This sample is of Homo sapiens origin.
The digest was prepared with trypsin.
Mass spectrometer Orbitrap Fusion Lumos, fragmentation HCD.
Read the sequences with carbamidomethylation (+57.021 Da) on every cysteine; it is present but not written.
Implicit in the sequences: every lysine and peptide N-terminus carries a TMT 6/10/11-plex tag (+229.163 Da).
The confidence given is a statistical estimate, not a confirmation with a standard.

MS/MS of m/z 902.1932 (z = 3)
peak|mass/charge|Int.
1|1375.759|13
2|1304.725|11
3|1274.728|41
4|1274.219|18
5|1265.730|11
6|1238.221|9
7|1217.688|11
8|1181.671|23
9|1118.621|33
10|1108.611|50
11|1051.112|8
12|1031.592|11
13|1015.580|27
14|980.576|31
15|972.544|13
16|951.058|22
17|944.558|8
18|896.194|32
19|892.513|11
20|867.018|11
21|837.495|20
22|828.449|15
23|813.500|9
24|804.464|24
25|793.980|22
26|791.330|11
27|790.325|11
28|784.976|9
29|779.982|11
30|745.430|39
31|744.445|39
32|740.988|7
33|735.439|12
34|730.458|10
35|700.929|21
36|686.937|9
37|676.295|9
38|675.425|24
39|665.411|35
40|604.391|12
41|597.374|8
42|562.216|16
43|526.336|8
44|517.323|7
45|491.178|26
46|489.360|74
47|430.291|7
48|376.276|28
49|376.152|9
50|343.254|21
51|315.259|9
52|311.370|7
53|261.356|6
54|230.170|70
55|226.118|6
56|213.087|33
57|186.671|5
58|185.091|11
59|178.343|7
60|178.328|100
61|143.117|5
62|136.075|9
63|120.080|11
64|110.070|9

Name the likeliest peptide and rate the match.
LSSLDNLKASVSQVEADLK - 0.99

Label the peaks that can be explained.
tag ion at 230.170 | a1 at 315.259 | b1 at 343.254 | y1 at 376.276 | b2 at 430.291 | y2 at 489.360 | b3 at 517.323 | y3 at 604.391 | b8^2 at 665.411 | y4 at 675.425 | b9^2 at 700.929 | b10-H2O^2 at 735.439 | b10^2 at 744.445 | b5 at 745.430 | b11-H2O^2 at 784.976 | b11^2 at 793.980 | y5 at 804.464 | b12^2 at 837.495 | y12^2 at 867.018 | b13-H2O^2 at 892.513 | precursor-H2O^3 at 896.194 | b14^2 at 951.058 | y14^2 at 980.576 | b15^2 at 1015.580 | y7 at 1031.592 | b17^2 at 1108.611 | y8 at 1118.621 | y18^2 at 1181.671 | y9 at 1217.688 | y10 at 1304.725 | y11 at 1375.759

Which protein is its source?
Cytoskeleton-associated protein 4 (CKAP4, Q07065), residues 533 to 551.